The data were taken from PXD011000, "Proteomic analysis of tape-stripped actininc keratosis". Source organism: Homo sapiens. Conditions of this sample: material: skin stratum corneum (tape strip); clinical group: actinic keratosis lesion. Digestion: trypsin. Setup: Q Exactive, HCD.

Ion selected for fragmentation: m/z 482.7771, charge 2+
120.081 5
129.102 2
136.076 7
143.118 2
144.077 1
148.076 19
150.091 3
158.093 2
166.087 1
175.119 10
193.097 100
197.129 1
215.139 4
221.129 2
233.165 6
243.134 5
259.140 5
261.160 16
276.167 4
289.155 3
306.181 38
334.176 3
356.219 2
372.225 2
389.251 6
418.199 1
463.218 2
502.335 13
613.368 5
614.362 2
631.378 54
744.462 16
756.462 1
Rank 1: [Carbamidomethyl]-YIELLTR - high
Modified residues: carbamidomethylation on the N-terminus
Error: +0.7 ppm
Explained intensity: 81%
Backbone bonds with an ion: 6 of 6
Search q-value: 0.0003
Labelled peaks: [(136.076, "immonium Y"), (158.093, "y1-NH3"), (175.119, "y1"), (193.097, "a1"), (197.129, "LT-H2O internal"), (215.139, "LT internal"), (243.134, "IE internal"), (259.140, "y2-NH3"), (276.167, "y2"), (306.181, "a2"), (334.176, "b2"), (356.219, "IEL internal"), (372.225, "y3-NH3"), (389.251, "y3"), (463.218, "b3"), (502.335, "y4"), (613.368, "y5-H2O"), (631.378, "y5"), (744.462, "y6")]